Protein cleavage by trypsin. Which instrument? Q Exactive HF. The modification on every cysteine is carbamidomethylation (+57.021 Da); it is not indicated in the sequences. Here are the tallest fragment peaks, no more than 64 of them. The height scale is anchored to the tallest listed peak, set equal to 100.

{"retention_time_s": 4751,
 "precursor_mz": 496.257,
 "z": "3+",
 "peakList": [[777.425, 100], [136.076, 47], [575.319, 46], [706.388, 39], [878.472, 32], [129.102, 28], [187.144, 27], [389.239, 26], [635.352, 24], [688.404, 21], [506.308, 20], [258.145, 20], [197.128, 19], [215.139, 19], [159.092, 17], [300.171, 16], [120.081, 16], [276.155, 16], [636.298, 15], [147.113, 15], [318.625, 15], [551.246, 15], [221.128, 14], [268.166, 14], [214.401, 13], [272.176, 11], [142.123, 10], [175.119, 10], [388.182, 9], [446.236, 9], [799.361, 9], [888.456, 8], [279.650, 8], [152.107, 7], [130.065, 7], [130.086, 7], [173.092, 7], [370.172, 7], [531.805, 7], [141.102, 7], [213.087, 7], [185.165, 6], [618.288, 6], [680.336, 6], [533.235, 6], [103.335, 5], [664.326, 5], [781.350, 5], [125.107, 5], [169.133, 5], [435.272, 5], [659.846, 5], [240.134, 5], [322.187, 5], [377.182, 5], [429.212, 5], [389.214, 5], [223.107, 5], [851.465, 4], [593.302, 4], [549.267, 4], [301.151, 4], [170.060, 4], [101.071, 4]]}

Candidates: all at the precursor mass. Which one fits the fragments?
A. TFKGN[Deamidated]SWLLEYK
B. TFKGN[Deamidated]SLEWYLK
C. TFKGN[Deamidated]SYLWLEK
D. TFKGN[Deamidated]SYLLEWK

Candidate C. Ion matches (b and y): 4 for A, 4 for B, 9 for C and 7 for D.

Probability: 90%
Marked peaks: [(147.113, "y1"), (276.155, "y2"), (389.239, "y3"), (575.319, "y4"), (688.404, "y5"), (851.465, "y6"), (549.267, "b5"), (636.298, "b6"), (799.361, "b7"), (129.102, "y1-H2O"), (130.086, "y1-NH3"), (258.145, "y2-H2O"), (279.650, "y4-NH3++"), (618.288, "b6-H2O"), (781.350, "b7-H2O"), (221.128, "a2"), (301.151, "int. KGN[Deamidated]"), (388.182, "int. KGN[Deamidated]S"), (429.212, "int. WLE"), (120.081, "immonium F"), (136.076, "immonium Y"), (159.092, "immonium W")]